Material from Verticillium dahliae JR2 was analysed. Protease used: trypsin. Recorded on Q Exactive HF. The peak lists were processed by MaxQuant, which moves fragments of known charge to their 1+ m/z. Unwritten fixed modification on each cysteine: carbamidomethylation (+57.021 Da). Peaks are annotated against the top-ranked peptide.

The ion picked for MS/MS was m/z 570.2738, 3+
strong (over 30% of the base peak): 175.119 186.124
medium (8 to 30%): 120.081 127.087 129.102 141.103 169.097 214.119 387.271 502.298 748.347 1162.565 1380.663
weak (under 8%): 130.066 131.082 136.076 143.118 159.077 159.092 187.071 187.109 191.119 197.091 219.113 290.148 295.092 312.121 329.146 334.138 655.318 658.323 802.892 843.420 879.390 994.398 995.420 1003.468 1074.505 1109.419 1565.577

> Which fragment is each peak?
imm. F 120.081
internal-DA-CO 159.077
y1 175.119
a2 186.124
internal-DA 187.071
internal-AF-CO 191.119
b2-NH3 197.091
b2 214.119
internal-AF 219.113
internal-AFA 290.148
b3-NH3 312.121
b3 329.146
internal-DAF 334.138
y3 387.271
y4 502.298
y11++ 655.318
y13++ 748.347
y8-NH3 1003.468
y9-NH3 1074.505
y10 1162.565
y12 1380.663

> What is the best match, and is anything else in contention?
{"NVDAFAACSRDDLVR": "high"}

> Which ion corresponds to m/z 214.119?
m/z 214.119 is due to b2, that is, the first 2 residues (NV), charge 1+.